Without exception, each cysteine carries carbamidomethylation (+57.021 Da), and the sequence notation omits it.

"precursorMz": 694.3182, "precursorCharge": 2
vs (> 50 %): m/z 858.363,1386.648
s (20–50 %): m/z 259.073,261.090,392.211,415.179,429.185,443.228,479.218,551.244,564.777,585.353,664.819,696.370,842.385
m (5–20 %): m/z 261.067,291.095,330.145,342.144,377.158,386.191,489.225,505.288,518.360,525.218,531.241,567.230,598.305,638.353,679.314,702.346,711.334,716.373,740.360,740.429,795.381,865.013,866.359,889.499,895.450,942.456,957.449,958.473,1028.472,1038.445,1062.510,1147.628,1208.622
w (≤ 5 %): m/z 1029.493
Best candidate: EMVAVM(+15.99)SNEYAK
Confidence: fairly confident
Other candidates: nothing close
Modifications: oxidation on M6 | Calculated mass: 1386.6159 Da | Matched intensity: 18% | Measured neutral mass: 1386.622 Da
Explained peaks: 261.090 -> b2 | 342.144 -> b3-H2O | 479.218 -> y8²⁺ | 711.334 -> y6 | 858.363 -> y7 | 957.449 -> y8 | 1028.472 -> y9

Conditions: The specimen is from Flavobacterium johnsoniae. The sample: medium: CYE medium. Proteolysis was carried out with trypsin. Mass spectrometer used: timsTOF Pro.